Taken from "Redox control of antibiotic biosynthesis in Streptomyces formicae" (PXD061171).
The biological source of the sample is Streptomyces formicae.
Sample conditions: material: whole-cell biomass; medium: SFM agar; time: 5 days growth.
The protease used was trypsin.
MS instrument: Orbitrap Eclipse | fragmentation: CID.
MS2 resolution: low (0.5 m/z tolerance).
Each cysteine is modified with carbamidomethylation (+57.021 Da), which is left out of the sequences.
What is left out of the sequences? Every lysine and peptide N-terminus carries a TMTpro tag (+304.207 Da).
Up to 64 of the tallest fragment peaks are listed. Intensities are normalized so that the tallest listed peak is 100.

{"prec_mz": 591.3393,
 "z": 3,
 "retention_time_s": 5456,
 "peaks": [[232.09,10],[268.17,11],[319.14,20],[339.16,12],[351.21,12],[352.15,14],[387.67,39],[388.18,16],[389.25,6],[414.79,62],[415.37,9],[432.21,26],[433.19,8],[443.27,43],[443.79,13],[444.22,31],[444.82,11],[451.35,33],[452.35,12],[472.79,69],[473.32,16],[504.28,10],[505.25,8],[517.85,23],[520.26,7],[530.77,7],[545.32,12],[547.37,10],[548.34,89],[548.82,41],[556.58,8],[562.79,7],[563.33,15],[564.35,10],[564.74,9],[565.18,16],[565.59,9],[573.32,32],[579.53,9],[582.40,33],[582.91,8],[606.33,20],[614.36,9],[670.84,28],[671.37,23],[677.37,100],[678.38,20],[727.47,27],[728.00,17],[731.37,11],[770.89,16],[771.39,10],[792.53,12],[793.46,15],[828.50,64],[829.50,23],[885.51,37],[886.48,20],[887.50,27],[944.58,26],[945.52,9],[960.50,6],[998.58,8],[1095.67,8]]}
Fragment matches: y2+ at 232.09 | y3+ at 319.14 | y4+ at 432.21 | y5+ at 545.32 | y6+ at 731.37 | y7+ at 828.50 | y7++ at 414.79 | y8+ at 885.51 | y8++ at 443.27 | y9+ at 998.58 | y10+ at 1095.67 | y10++ at 548.34 | b3+ at 606.33 | b4+ at 677.37 | b5++ at 387.67 | b6+ at 887.50 | b7+ at 944.58 | b7++ at 472.79 | b9++ at 614.36 | b10++ at 670.84 | b11++ at 727.47 | b12++ at 770.89 | y4+ isotope at 433.19 | b4+ isotope at 678.38 | y7+ isotope at 829.50 | y8+ isotope at 886.48 | b7+ isotope at 945.52
Shortlist:
1. ATEAPIGPWLLSGR [very strong, 99%]
Mods: only the fixed ones
Elemental formula: C75[13C]7H131N19[15N]2O22
Calculated monoisotopic mass: 1770.9953 Da
Precursor mass error: +0.4 ppm
Intensity explained: 61%
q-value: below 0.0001
Protein: Malonyl CoA-acyl carrier protein transacylase (KY5_7337, A0A291QLM9)
Location: 5408-5421
Species: Streptomyces formicae